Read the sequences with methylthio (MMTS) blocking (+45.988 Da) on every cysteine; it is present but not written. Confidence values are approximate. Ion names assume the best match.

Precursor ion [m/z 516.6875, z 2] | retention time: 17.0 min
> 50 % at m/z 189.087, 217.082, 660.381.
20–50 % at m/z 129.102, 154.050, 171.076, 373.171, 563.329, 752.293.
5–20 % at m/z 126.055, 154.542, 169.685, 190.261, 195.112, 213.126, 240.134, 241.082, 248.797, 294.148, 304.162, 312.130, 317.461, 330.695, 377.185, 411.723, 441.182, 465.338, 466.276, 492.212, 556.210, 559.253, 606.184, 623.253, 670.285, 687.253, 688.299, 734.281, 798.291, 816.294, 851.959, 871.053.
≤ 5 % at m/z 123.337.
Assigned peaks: 294.15 y2; 441.18 y3; 556.21 y4; 687.25 y5; 816.29 y6; 217.08 b2; 129.10 y1-H2O; 377.19 y3-CH4SO; 492.21 y4-CH4SO; 623.25 y5-CH4SO; 752.29 y6-CH4SO; 189.09 a2
Best candidate: SEEMDM[Oxidation]M[Oxidation]K, 0.99
Modified residues: oxidation on M6 and oxidation on M7
Formula: C38H65N9O18S3
Calculated mass: 1031.3610 Da
Error: -0.5 ppm
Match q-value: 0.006
Neutral mass: 1031.360 Da
Order not shown by the fragments: S1-E2, M7-K8

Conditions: The sample was prepared from Marchantia polymorpha. Digestion protease: trypsin. The fragmentation method was HCD, and the measurements were made on Orbitrap Exploris 480.